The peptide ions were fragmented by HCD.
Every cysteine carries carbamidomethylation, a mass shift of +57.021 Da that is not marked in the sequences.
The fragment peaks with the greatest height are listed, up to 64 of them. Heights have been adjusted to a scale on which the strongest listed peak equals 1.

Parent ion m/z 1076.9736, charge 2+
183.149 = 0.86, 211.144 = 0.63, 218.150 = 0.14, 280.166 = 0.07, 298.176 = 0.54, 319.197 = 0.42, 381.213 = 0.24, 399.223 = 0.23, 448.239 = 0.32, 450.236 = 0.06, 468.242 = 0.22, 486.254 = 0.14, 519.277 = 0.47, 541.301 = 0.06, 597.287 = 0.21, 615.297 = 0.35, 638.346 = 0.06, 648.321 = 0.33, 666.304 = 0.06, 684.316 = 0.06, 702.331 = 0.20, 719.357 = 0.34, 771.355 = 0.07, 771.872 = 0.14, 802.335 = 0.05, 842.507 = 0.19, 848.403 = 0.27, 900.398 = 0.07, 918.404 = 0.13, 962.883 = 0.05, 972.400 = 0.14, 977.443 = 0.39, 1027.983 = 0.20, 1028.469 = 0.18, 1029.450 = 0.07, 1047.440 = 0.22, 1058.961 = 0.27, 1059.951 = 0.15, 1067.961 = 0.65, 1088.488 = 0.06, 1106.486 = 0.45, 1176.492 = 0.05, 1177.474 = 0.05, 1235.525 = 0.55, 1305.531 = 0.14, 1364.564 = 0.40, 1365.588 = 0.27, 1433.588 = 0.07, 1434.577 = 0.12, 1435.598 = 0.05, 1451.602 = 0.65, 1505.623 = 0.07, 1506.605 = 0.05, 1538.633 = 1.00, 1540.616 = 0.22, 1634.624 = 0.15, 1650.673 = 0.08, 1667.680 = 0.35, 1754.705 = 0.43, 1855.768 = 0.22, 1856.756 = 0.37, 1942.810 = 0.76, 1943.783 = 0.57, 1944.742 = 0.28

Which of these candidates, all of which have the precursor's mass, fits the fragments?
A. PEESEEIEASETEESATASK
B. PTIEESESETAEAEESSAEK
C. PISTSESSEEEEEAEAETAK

(C)

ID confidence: 0.99
Identified fragments: 1538.63 = y14, 183.15 = a2, 1067.96 = p-H2O++, 1451.60 = y13, 211.14 = b2, 1235.53 = y11, 298.18 = b3, 519.28 = y5, 1106.49 = y10, 1754.71 = y16, 319.20 = y3, 1364.56 = y12, 977.44 = y9, 1856.76 = y17 isotope, 1667.68 = y15, 615.30 = b6, 719.36 = y7, 648.32 = y6, 448.24 = y4, 848.40 = y8, 381.21 = b4-H2O, 399.22 = b4, 468.24 = b5-H2O, 1047.44 = b10, 1855.77 = y17, 597.29 = b6-H2O, 702.33 = b7, 486.25 = b5, 218.15 = y2, 1305.53 = b12, 918.40 = b9, 1434.58 = b13, 900.40 = b9-H2O, 771.36 = b8-H2O, 280.17 = b3-H2O, 1433.59 = y13-H2O, 1505.62 = b14, 684.32 = b7-H2O, 962.88 = y18-H2O++, 1176.49 = b11